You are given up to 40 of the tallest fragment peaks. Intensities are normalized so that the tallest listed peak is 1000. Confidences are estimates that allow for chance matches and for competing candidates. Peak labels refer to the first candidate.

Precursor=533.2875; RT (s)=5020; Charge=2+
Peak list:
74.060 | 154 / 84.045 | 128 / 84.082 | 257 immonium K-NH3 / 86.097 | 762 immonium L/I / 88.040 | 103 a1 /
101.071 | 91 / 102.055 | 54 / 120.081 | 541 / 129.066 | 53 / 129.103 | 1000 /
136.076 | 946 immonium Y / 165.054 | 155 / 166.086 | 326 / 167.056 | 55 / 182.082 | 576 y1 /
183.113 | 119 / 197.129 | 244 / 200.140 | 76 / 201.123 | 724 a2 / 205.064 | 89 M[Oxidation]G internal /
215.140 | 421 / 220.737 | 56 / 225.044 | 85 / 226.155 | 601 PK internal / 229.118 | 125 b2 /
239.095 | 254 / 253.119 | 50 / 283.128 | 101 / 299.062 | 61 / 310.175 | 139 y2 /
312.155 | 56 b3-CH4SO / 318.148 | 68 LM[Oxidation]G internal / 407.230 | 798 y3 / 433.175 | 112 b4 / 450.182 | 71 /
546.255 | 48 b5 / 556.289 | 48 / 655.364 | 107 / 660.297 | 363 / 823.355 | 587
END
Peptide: DLM[Oxidation]GLIPKY, probability 99%
Mods: oxidation on M3 | Error: +2.7 ppm | Backbone bonds with an ion: 6 of 8 | Source protein: E3 ubiquitin-protein ligase UBR5 (UBR5, O95071) | Measured neutral mass: 1064.560 Da | Residues whose order the peaks leave open: D1-L2, M3-G4

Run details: The material is from Homo sapiens. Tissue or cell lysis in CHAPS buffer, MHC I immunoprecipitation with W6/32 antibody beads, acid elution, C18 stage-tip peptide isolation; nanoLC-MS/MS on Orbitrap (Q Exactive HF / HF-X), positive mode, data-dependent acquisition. Recorded for this sample: extract: MHC class I immunoprecipitated peptides. The peptides were measured without protease digestion.